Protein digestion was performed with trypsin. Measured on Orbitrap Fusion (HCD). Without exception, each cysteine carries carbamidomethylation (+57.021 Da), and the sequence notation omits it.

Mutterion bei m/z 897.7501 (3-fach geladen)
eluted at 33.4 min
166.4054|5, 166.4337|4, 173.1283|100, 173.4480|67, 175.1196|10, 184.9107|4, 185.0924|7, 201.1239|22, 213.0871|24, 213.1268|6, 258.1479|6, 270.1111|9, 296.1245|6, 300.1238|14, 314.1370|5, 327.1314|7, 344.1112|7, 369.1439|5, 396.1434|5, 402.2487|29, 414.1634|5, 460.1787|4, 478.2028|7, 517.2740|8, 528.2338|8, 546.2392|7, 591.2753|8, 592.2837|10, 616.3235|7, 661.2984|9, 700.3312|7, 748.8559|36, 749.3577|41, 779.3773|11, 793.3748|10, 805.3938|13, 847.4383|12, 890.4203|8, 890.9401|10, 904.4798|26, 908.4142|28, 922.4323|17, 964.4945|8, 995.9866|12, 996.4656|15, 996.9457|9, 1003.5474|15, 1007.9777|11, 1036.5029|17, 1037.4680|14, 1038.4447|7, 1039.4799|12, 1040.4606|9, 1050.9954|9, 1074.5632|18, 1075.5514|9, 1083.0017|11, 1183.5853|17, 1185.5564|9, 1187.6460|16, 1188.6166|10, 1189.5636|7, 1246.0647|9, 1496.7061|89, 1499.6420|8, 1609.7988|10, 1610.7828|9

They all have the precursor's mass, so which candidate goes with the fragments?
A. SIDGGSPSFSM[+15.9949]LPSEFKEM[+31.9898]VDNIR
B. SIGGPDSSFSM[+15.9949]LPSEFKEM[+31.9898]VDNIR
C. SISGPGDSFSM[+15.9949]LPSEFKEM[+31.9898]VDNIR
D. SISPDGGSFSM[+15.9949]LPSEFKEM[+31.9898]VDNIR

B, i.e. SIGGPDSSFSM[+15.9949]LPSEFKEM[+31.9898]VDNIR. The number of matched b and y ions is 18 for A, 20 for B, 18 for C and 18 for D.

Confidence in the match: 90%
Fragment ions:
y1: 175.1196
y3: 402.2487
y4: 517.2740
y6: 779.3773
y7: 908.4142
y8: 1036.5029
y9: 1183.5853
y9^2: 592.2837
y11^2: 700.3312
y12: 1496.7061
y12^2: 748.8559
y13: 1609.7988
y13^2: 805.3938
y15^2: 922.4323
y17^2: 1039.4799
y18^2: 1083.0017
y22^2: 1246.0647
b2: 201.1239
b3: 258.1479
b19^2: 1038.4447
y7-18: 890.4203
y18-64^2: 1050.9954
a2: 173.1283
int(PS): 185.0924
int(PD): 213.0871
int(GPD): 270.1111
int(PSE-18): 296.1245
int(PSE): 314.1370
int(GGPD): 327.1314
y12^2 13C: 749.3577